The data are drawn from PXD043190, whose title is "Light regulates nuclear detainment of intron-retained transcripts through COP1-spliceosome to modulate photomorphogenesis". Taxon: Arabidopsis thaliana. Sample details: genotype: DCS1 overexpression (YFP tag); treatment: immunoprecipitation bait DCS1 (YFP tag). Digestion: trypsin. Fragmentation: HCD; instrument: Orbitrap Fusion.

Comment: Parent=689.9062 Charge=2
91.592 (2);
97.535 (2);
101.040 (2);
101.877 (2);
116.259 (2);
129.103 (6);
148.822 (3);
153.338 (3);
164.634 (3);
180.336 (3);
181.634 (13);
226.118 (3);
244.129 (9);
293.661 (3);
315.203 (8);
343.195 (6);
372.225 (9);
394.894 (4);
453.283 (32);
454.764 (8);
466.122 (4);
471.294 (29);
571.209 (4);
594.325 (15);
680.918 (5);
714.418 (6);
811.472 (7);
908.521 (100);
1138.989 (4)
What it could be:
  KDKVPPPSSKPAK (confidence 0.99)
Mods: none
Formula: C62H107N17O18
Precursor error: -0.1 ppm
Backbone bonds with an ion: 6 of 12
Neutral mass: 1377.798 Da
Residues the ladder does not order: K1-D2, P7-K10, P11-K13
Interpreted peaks: y1-H2O (129.10) | b2-H2O (226.12) | b2 (244.13) | y3 (315.20) | int. DKV (343.20) | b3 (372.23) | b4-H2O (453.28) | y9++ (454.76) | b4 (471.29) | int. PPPSSK (594.33) | y7 (714.42) | y8 (811.47) | y9 (908.52)